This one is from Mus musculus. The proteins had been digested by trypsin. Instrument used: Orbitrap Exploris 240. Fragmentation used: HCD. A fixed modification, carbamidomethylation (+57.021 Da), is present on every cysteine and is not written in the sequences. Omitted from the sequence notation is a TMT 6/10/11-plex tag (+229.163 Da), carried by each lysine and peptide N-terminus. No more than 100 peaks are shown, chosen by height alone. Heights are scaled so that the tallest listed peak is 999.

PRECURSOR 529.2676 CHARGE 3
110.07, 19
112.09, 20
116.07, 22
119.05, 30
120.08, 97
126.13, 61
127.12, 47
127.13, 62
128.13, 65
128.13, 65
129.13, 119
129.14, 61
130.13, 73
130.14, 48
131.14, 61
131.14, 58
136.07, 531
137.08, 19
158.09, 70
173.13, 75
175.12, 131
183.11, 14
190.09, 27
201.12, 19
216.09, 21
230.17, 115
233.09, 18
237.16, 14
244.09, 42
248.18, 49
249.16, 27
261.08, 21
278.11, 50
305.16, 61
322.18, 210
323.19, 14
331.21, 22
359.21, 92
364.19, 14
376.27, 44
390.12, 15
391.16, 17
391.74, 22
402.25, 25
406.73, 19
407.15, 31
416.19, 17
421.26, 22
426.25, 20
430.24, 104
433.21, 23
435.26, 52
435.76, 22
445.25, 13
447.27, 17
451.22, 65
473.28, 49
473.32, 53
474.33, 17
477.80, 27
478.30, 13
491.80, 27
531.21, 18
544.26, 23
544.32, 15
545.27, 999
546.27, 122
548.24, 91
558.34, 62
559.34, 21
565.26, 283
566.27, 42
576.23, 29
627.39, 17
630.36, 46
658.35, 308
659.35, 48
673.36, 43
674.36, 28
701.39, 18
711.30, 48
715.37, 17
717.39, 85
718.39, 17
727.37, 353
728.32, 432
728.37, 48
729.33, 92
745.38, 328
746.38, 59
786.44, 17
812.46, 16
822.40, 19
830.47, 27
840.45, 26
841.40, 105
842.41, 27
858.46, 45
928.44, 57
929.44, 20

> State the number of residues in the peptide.
Length: 11 residues.

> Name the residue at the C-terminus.
Arginine, symbol R.

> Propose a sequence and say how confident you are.
EADLSLYNEFR (prob. 0.99)

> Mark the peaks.
112.09 [immonium R-NH3], 120.08 [immonium F], 126.13 [reporter ion], 127.12 [reporter ion], 127.13 [reporter ion], 128.13 [reporter ion], 128.13 [reporter ion], 129.13 [reporter ion], 129.14 [reporter ion], 130.13 [reporter ion], 130.14 [reporter ion], 131.14 [reporter ion], 131.14 [reporter ion], 136.07 [immonium Y], 137.08 [immonium Y iso1], 158.09 [y1-NH3], 173.13 [LS-CO internal], 175.12 [y1], 183.11 [LS-H2O internal], 201.12 [LS internal], 216.09 [NE-CO internal], 230.17 [cleaved tag], 244.09 [NE internal], 278.11 [YN internal], 305.16 [y2-NH3], 322.18 [y2], 323.19 [y2 iso1], 331.21 [a1], 359.21 [b1], 391.16 [NEF internal], 402.25 [a2], 407.15 [YNE internal], 430.24 [b2], 433.21 [y3-H2O], 451.22 [y3], 545.27 [b3], 546.27 [b3 iso1], 548.24 [y4-NH3], 565.26 [y4], 566.27 [y4 iso1], 630.36 [a4], 658.35 [b4], 659.35 [b4 iso1], 711.30 [y5-NH3], 717.39 [a5], 718.39 [a5 iso1], 727.37 [b5-H2O], 728.32 [y5], 728.37 [b5-H2O iso1], 729.33 [y5 iso1], 745.38 [b5], 746.38 [b5 iso1], 830.47 [a6], 840.45 [b6-H2O], 841.40 [y6], 842.41 [y6 iso1], 858.46 [b6], 928.44 [y7], 929.44 [y7 iso1]

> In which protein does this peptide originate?
Rab-3A-interacting protein (Rab3ip, Q68EF0), residues 264 to 274.

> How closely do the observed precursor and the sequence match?
The calculated m/z comes out at 529.2735, for an error of -11.2 ppm.

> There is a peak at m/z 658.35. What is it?
m/z 658.35 is due to b4, that is, the first 4 residues (EADL), charge 1+.